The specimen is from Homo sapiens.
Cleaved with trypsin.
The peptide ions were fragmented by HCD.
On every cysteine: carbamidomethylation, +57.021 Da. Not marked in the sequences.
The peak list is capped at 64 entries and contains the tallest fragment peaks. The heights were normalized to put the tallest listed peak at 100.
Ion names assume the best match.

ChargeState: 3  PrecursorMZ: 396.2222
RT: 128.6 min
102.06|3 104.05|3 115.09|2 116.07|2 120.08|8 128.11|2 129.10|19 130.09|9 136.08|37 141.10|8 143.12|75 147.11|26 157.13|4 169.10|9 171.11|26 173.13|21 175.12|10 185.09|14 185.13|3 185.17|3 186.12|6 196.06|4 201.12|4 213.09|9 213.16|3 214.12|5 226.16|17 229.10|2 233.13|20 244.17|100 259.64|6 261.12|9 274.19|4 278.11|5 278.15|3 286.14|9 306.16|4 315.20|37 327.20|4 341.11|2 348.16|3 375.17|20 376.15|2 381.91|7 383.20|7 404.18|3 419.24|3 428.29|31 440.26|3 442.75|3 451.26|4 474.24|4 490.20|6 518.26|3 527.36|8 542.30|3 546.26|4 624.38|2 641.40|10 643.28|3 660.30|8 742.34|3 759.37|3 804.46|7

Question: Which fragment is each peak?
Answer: y1 (147.11) | y2 (244.17) | y3 (315.20) | y4 (428.29) | y5 (527.36) | y6 (641.40) | y7 (804.46) | y8++ (451.26) | b2 (171.11) | b3 (286.14) | b4 (383.20) | b5 (546.26) | b6 (660.30) | b7 (759.37) | y1-H2O (129.10) | y1-NH3 (130.09) | y2-H2O (226.16) | y6-NH3 (624.38) | y8-NH3++ (442.75) | b6-NH3 (643.28) | b7-NH3 (742.34) | a2 (143.12) | a5 (518.26) | int(AP-CO) (141.10) | int(LA-CO) (157.13) | int(AP) (169.10) | int(DP-CO) (185.09) | int(LA) (185.13) | int(VL-CO) (185.17) | int(NV-CO) (186.12) | int(DP) (213.09) | int(VL) (213.16) | int(NV) (214.12) | int(PY-CO) (233.13) | int(PY) (261.12) | int(YN) (278.11) | int(NVL) (327.20) | int(PYN) (375.17) | int(DPY) (376.15) | int(PYNV) (474.24) | int(DPYN) (490.20) | immonium Y (136.08)

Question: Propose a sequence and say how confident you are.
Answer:
* GLDPYNVLAPK (0.99)

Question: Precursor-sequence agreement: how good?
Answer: theoretical_mz=396.2204; error=+4.5 ppm.

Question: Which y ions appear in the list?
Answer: y1, y2, y3, y4, y5, y6, y7 and y8.